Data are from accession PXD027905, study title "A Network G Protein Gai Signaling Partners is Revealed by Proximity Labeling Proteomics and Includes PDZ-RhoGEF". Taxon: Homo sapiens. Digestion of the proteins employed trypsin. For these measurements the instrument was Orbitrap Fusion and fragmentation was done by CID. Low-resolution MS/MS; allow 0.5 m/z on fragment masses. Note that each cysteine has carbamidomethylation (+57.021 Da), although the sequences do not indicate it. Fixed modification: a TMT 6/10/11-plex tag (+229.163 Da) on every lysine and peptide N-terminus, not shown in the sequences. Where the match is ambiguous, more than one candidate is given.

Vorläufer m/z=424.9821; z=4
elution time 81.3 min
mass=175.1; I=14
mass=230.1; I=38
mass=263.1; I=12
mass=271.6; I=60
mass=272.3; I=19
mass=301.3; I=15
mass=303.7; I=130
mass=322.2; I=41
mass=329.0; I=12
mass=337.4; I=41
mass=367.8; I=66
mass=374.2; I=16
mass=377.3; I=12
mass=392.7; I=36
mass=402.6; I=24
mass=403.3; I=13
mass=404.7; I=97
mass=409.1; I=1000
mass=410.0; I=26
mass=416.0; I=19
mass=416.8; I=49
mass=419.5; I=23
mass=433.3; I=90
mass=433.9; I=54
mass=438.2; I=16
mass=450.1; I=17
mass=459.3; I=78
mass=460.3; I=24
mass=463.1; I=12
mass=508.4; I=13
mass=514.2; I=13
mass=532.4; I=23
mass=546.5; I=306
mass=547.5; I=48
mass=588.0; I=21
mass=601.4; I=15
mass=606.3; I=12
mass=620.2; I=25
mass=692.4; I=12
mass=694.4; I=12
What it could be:
1. FKMPEM[Oxidation]HFR | very high
Molecular formula: C72[13C]8H123N17[15N]2O17S2
Mass error: -0.1 ppm
Share of listed intensity explained: 33%
Protein match: Neuroblast differentiation-associated protein AHNAK (AHNAK, Q09666)
Location: 1055-1063
Protein's organism: Homo sapiens
Residues the ladder does not order: F1-K2, P4-E5, F8-R9
Explained peaks: 230.1: y3²⁺; 303.7: y4²⁺; 322.2: y2; 367.8: b2²⁺; 416.8: y6²⁺; 433.3: b3²⁺; 459.3: y3; 460.3: y3+i; 546.5: b5²⁺; 620.2: b6²⁺